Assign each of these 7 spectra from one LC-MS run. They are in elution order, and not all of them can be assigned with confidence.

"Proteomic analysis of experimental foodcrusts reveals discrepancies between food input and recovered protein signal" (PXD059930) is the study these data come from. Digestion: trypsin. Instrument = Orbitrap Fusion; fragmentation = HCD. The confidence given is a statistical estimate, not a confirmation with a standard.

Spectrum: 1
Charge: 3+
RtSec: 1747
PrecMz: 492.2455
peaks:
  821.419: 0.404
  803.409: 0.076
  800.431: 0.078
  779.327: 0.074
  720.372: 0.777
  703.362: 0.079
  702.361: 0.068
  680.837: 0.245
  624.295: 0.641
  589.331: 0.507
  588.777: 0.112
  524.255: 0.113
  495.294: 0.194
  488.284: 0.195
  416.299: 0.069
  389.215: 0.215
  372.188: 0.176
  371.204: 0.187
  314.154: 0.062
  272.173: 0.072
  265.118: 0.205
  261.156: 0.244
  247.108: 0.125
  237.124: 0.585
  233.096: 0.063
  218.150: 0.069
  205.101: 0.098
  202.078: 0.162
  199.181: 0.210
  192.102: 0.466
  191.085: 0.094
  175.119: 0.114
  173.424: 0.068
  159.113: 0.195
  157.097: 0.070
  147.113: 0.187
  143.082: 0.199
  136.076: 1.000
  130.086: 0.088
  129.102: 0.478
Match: KVLGNPSDEDMAAK
Assignment confidence: moderate, 80%
Runners-up: anything else (very weak, 20%)
Matched peaks: 129.102 [y1-H2O]; 130.086 [y1-NH3]; 147.113 [y1]; 218.150 [y2]; 495.294 [b5-NH3]; 624.295 [y12++]; 779.327 [y7]

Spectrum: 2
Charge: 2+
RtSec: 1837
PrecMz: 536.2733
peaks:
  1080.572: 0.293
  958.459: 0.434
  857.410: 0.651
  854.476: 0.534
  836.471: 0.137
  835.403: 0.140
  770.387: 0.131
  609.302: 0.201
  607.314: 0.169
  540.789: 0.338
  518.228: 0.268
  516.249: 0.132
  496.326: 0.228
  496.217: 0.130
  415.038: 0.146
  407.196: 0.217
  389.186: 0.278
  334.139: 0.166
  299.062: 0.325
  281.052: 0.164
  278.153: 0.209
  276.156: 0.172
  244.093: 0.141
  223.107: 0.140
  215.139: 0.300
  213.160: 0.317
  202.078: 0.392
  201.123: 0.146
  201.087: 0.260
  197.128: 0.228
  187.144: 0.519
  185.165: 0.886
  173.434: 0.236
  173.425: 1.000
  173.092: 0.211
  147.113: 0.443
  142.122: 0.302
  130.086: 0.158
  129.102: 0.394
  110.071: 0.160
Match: ITSYTVEMK
Assignment confidence: very strong, 99%
PTMs: none
Species: Salmo salar
Matched peaks: 129.102 [y1-H2O]; 130.086 [y1-NH3]; 147.113 [y1]; 187.144 [a2]; 197.128 [b2-H2O]; 215.139 [b2]; 278.153 [y2]; 389.186 [y3-H2O]; 407.196 [y3]; 607.314 [y5]; 770.387 [y6]; 857.410 [y7]; 958.459 [y8]

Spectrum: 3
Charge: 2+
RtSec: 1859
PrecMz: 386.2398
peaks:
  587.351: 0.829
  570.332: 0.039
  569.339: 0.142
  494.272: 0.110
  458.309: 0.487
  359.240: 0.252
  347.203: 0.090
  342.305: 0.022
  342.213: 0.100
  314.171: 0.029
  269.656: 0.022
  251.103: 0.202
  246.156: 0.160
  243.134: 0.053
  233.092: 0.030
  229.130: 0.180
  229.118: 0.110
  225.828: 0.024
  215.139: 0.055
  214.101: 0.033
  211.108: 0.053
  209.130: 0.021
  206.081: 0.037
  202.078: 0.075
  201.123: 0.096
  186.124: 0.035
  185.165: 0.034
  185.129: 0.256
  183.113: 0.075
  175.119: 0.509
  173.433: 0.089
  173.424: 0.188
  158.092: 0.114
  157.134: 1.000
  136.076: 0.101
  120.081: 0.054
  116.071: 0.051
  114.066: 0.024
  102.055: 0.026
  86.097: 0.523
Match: ALEVLAR
Assignment confidence: strong, 90%
PTMs: none
Matched peaks: 86.097 [imm(L/I)]; 102.055 [imm(E)]; 157.134 [a2]; 158.092 [y1-NH3]; 175.119 [y1]; 185.129 [b2]; 201.123 [internal-EV-CO]; 211.108 [internal-EV-H2O]; 215.139 [internal-LE-CO]; 229.118 [internal-EV]; 229.130 [y2-NH3]; 243.134 [internal-LE]; 246.156 [y2]; 314.171 [b3]; 342.213 [y3-NH3]; 359.240 [y3]; 458.309 [y4]; 569.339 [y5-H2O]; 587.351 [y5]

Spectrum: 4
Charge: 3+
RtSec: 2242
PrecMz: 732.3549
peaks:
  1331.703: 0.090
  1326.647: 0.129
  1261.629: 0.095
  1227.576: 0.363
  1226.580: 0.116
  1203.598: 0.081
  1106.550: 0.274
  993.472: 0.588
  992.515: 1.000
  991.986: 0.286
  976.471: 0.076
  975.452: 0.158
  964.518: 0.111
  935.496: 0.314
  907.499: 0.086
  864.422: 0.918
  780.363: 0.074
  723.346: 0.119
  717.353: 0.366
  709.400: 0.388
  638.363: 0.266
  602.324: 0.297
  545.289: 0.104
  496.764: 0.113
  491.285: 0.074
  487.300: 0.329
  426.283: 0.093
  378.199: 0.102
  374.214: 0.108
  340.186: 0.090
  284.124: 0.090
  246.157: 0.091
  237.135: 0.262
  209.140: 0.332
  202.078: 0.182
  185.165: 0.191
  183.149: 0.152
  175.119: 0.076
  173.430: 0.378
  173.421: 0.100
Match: not identified
Seems to contain ions of: VIGRPDAPEGPLEFDDIQAR, charge 3, m/z 732.38; its peaks: 175.119 [y1]; 246.157 [y2]; 374.214 [y3]; 426.283 [b4]; 487.300 [y4]; 602.324 [y5]; 638.363 [b6]; 709.400 [b7]; 717.353 [y6]; 864.422 [y7]; 935.496 [b9]; 992.515 [b10]; 1106.550 [y9]; 1203.598 [y10]; 1331.703 [b13]

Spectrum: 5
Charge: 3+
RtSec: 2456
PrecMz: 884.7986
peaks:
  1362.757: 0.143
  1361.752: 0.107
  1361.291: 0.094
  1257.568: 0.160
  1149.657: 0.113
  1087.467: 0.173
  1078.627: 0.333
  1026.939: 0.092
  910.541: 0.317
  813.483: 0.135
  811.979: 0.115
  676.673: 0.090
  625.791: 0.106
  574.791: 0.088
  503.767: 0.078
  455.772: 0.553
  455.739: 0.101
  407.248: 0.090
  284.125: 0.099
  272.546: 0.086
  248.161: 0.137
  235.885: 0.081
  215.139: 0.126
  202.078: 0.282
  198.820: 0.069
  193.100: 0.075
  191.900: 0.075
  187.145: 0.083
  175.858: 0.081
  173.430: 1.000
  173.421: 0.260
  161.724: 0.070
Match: SDPVVAQHPFNVPDAPAPPEIVSIR
Assignment confidence: weak, 60%
Runners-up: anything else (weak, 40%)
Matched peaks: 284.125 [internal-PDA]; 407.248 [y7++]; 455.772 [y8++]; 813.483 [y7]; 910.541 [y8]; 1078.627 [y10]; 1149.657 [y11]; 1361.752 [y13]; 1362.757 [y13 iso1]

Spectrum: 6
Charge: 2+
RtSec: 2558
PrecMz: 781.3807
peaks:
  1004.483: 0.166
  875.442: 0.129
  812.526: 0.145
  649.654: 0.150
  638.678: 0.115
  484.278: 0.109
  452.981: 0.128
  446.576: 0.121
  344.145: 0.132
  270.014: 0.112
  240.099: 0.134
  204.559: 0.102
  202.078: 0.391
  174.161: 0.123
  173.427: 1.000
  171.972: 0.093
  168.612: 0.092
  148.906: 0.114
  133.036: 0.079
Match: IDDLTEGGIYYFR
Assignment confidence: strong, 90%
PTMs: none
Species: Salmo salar
Matched peaks: 344.145 [b3]; 875.442 [y7]; 1004.483 [y8]

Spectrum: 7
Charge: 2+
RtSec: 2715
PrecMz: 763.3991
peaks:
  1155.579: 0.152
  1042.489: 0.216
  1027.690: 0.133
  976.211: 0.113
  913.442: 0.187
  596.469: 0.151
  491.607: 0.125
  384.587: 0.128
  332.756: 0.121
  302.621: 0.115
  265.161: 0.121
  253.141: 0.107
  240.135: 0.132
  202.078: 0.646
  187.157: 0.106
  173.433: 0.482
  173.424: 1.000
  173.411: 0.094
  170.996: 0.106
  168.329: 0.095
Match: VTGLIEGLEYEFR
Assignment confidence: strong, 90%
PTMs: none
Matched peaks: 240.135 [b3-H2O]; 913.442 [y7]; 1042.489 [y8]; 1155.579 [y9]